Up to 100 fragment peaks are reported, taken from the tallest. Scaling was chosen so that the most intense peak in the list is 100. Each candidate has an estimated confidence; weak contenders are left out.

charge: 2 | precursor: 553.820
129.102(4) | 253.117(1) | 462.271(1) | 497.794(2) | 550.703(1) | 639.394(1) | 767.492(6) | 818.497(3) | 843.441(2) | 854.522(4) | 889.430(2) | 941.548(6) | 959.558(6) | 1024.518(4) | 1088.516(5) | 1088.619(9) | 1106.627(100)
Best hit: RPKKEKSSF (confidence 90%)
Chemical formula: C49H83N15O14; Intensity explained: 76%; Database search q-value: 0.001; Protein: E3 ubiquitin-protein ligase MYCBP2 (MYCBP2, O75592); Position in protein: 2998-3006; Neutral mass: 1105.625 Da; Order not shown by the fragments: R1-E5
Identified fragments:
  253.117 y2
  462.271 b8-18^2
  639.394 b5
  767.492 b6
  854.522 b7
  941.548 b8
  1106.627 prec

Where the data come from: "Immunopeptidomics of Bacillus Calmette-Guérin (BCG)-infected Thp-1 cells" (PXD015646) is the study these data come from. Conditions of this sample: organism: Homo sapiens infected with Mycobacterium bovis BCG; strain: THP-1; material: macrophage-like cells (PMA-differentiated); treatment: infection with BCG-GFP; extract: HLA class I-bound peptides (W6/32 immunoprecipitation); fraction: pooled even HPLC fractions. Enzyme: none (no digestion step). Acquisition instrument: Orbitrap Fusion Lumos.